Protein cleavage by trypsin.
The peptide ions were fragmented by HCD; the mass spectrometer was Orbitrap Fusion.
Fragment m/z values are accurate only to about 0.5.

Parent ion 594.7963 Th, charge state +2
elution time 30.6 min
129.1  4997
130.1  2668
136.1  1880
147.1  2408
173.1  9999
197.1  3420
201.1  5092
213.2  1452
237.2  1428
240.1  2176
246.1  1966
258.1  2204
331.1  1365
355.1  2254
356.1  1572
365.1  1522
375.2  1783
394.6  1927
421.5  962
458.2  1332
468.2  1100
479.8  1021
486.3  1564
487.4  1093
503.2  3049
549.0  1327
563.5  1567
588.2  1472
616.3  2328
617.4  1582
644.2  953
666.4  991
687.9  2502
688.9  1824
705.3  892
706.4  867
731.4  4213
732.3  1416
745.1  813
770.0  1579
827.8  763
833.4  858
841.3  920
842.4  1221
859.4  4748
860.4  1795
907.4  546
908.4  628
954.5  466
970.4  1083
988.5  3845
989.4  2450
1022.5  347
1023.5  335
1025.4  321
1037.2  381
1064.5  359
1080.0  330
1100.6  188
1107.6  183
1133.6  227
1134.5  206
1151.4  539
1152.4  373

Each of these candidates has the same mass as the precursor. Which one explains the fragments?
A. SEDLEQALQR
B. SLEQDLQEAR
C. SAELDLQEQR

B - SLEQDLQEAR. Matched b and y ions by option: 2 for A, 9 for B and 1 for C.

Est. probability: 99%
Assignments: a(2) (173.1), b(2) (201.1), y(2) (246.1), y(3) (375.2), b(4) (458.2), y(4)-NH3 (486.3), y(4) (503.2), y(5) (616.3), y(6) (731.4), y(6) isotope (732.3), y(7)-NH3 (842.4), y(7) (859.4), y(7) isotope (860.4), y(8) (988.5), y(8) isotope (989.4)